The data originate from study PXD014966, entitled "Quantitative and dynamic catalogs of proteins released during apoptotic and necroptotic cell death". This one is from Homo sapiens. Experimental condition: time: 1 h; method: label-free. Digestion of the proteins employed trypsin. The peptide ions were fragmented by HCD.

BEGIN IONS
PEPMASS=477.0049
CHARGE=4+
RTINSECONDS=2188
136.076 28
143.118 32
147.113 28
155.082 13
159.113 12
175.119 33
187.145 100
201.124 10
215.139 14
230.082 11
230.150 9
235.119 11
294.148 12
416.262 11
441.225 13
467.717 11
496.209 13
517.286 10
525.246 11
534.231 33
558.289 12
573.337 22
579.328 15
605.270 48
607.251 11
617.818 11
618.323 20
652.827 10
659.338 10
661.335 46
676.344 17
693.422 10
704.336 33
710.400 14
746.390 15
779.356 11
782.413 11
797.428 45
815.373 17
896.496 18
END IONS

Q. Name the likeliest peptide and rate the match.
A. TLQAGLSSNHVSHGEVLR (high)

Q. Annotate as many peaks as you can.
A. y1+ +R (175.119) | y5+ (573.337) | y6+ +H (710.400) | y7+ +S (797.428) | y8+ +V (896.496) | y9++ +H (517.286) | y11++ +SN (617.818) | y12++ +S (661.335) | y12+++ (441.225) | y14++ +GL (746.390) | b2+ +TL (215.139) | y12-NH3++ (652.827) | a2+ (187.145) | int. LS (201.124)
Probable co-eluting peptide: RFDDAVVQSDM[+15.9949]K, 3+, precursor 476.23. Ions: y1+ (147.113) | y2+ (294.148) | y4+ (496.209) | b4+ (534.231) | b5+ (605.270) | b6+ (704.336)